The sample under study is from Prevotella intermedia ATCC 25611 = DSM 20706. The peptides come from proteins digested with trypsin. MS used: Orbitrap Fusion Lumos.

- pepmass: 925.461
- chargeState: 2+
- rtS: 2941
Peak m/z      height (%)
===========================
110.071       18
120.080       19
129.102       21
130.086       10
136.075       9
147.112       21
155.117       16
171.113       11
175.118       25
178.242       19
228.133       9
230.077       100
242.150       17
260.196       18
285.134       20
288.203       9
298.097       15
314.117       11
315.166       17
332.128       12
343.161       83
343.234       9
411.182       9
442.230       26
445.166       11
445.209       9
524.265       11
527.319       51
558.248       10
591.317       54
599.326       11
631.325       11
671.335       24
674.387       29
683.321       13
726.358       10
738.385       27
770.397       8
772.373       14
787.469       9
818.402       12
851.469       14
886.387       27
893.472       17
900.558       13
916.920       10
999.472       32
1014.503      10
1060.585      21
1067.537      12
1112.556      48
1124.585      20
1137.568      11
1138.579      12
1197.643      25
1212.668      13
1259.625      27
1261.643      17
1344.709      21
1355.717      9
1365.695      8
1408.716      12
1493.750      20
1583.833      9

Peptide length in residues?
Number of residues: 15.

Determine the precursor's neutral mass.
1848.907 Da, from (m/z − 1.00728) × 2.

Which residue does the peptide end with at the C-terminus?
Lysine, written K.

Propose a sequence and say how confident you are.
DNIVFHC(cam)LIFPSM(ox)LK
Confidence: high, 85%
Other contenders: DNIVFHC(cam)LIFP(ox)SMLK (very low, 5%)
Too few site-determining ions to place the modification firmly.

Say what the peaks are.
m/z 230.08: b2
m/z 343.16: b3
m/z 591.32: y5
m/z 527.32: y5-64
m/z 1112.56: b9
m/z 999.47: b8
m/z 674.39: y6-64
m/z 1259.63: b10
m/z 886.39: b7
m/z 738.39: y6
m/z 442.23: b4
m/z 1197.64: y10-64
m/z 1344.71: y11-64
m/z 1060.59: y9-64
m/z 147.11: y1
m/z 129.10: y1-18
m/z 285.13: internal-FH
m/z 1124.59: y9
m/z 120.08: imm. F
m/z 260.20: y2
m/z 110.07: imm. H
m/z 315.17: a3
m/z 893.47: prec-64^2
m/z 1261.64: y10
m/z 298.10: internal-HC(cam)
m/z 851.47: y7
m/z 900.56: y8-64
m/z 1408.72: y11
m/z 332.13: internal-PSM(ox)
m/z 445.17: internal-FHC(cam)
m/z 631.33: y10^2
m/z 524.27: internal-HC(cam)LI
m/z 599.33: y10-64^2
m/z 314.12: internal-PSM(ox)-18
m/z 726.36: b6
m/z 558.25: internal-FHC(cam)L
m/z 130.09: y1-17
m/z 343.23: y3-64
m/z 228.13: internal-NI
m/z 411.18: internal-HC(cam)L
m/z 787.47: y7-64
m/z 445.21: internal-PSM(ox)L

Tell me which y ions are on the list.
y1, y2, y5, y6, y7, y9, y10 and y11.

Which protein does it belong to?
Methionine--tRNA ligase (metG, A0A2M8TIC0), residues 302 to 316.